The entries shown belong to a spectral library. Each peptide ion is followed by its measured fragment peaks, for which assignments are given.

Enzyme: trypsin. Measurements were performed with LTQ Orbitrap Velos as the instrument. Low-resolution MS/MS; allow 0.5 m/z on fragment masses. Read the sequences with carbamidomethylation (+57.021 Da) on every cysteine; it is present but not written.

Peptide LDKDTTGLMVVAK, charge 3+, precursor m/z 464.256
199.15	17	?
227.15	17	?
274.22	18	?
317.22	22	y3
323.72	14	?
328.65	13	?
337.71	16	b6++
359.33	17	y7++
390.53	18	?
408.82	31	?
413.84	20	b8-H2O++
416.27	61	y4
417.29	14	y4 M+1
419.31	20	?
422.76	32	b8++
433.99	12	?
434.96	17	?
436.05	14	?
436.98	16	?
438.01	13	?
440.02	12	?
441.02	15	?
442.11	18	?
443.43	36	?
444.40	16	?
445.48	38	?
446.42	59	?
447.37	15	?
448.40	15	?
449.38	15	?
450.41	24	?
451.48	44	?
452.37	46	?
453.50	49	?
454.46	100	?
455.41	55	?
456.54	14	?
488.38	20	b9++
502.30	25	?
532.48	20	?
535.29	12	?
546.62	15	?
547.32	100	y5
548.32	29	y5 M+1
552.47	15	?
555.48	12	?
573.16	15	?
575.17	16	?
581.60	33	y11++
582.41	19	?
585.05	13	?
587.41	18	b11++
609.46	14	?
610.43	42	?
639.47	48	y12++
660.44	13	y6
667.29	14	?
674.32	20	b6
699.25	52	?
700.25	21	?
717.41	38	y7
718.38	12	y7 M+1
731.32	21	b7
844.35	20	b8
Posterior probability: 99%

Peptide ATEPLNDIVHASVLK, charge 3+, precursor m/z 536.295
155.01	2	?
173.07	2	b2
284.07	11	b3-H2O
302.00	3	b3
377.28	2	?
403.54	2	?
407.86	2	?
413.54	2	?
419.81	3	?
433.85	3	y8++
436.16	5	?
446.17	2	y4
456.54	1	?
464.14	17	?
465.15	4	?
466.29	1	?
467.48	2	?
472.97	13	y13-H2O+++
478.87	5	?
490.36	2	?
491.35	4	y9++
501.35	2	?
507.02	6	?
508.20	3	?
509.95	3	?
510.86	2	?
512.10	1	?
512.87	6	?
513.99	2	?
514.91	2	?
516.13	5	?
517.23	6	y5
518.23	7	?
519.28	2	?
521.53	2	?
523.16	9	?
524.06	7	?
524.84	5	?
525.98	4	?
526.95	4	?
527.78	2	?
548.48	5	y10++
603.47	2	?
604.64	2	?
605.45	2	?
611.07	2	?
612.13	2	?
619.60	2	?
620.50	2	?
629.03	3	?
631.40	1	?
652.47	2	?
653.56	100	y12++
654.37	17	?
665.52	2	?
676.52	2	?
709.04	9	y13-H2O++
709.87	2	?
716.67	2	?
718.04	39	y13++
718.92	6	?
723.35	2	?
768.46	1	?
773.63	3	?
Posterior probability: 99%

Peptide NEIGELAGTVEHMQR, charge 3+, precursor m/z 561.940
186.11	3	?
214.11	4	?
216.07	4	?
226.06	6	?
244.08	13	b2
303.23	3	y2
335.31	3	?
357.20	17	b3
358.19	3	b3 M+1
446.32	21	?
447.32	5	?
461.92	8	?
479.39	7	y8++
514.95	8	y9++
518.35	3	?
519.56	4	?
525.63	4	?
526.37	3	?
527.49	4	?
530.50	3	?
536.19	4	?
540.15	5	?
541.29	3	?
542.32	3	?
543.36	10	b5
544.31	10	?
545.29	6	?
546.58	3	?
549.97	13	?
550.78	13	?
551.59	3	?
552.64	6	?
553.45	5	?
571.53	8	?
598.36	3	?
636.04	7	y11++
655.57	4	?
656.50	2	?
663.73	4	?
664.54	79	y12++
665.42	18	?
667.71	4	?
668.58	3	?
669.39	4	?
692.68	2	?
710.10	3	?
711.13	3	?
712.11	4	?
718.65	5	?
719.61	5	?
721.08	100	y13++
721.95	23	?
727.57	10	b7
728.49	3	b7 M+1
734.64	4	?
735.57	11	?
736.54	31	?
788.09	6	?
789.07	2	?
790.59	13	?
791.45	5	?
810.43	3	?
922.42	7	?
923.43	4	?
Posterior probability: 99%

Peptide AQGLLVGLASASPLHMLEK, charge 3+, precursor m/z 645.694
200.06	3	b2
257.06	2	b3
370.23	2	b4
483.31	2	b5
534.38	2	?
556.62	2	?
565.29	2	b6-NH3
582.35	4	b6
583.35	2	b6 M+1
588.48	2	?
589.53	2	?
592.54	3	?
601.43	3	?
602.35	2	?
603.31	2	?
609.07	2	?
615.00	2	?
616.25	6	?
617.44	3	?
619.90	2	?
622.17	4	?
623.06	3	?
624.06	2	?
625.15	2	?
626.30	5	?
627.40	6	?
628.43	7	?
629.36	2	?
630.13	2	?
631.07	3	?
632.52	4	?
634.10	28	?
634.80	9	?
636.15	5	?
636.85	2	?
677.51	18	y13++
678.38	3	?
704.45	2	?
715.49	2	?
716.43	2	?
717.55	2	?
727.04	17	y14++
727.93	4	?
729.25	2	?
752.49	2	?
755.62	2	?
756.65	2	?
774.59	3	?
779.89	2	?
783.62	29	y15++
784.48	6	?
788.50	2	?
793.52	3	?
818.44	2	?
840.12	7	y16++
841.02	2	?
845.64	2	?
859.59	2	?
867.21	4	?
868.68	100	y17++
869.41	22	?
870.06	3	?
894.60	2	?
924.08	3	?
Posterior probability: 99%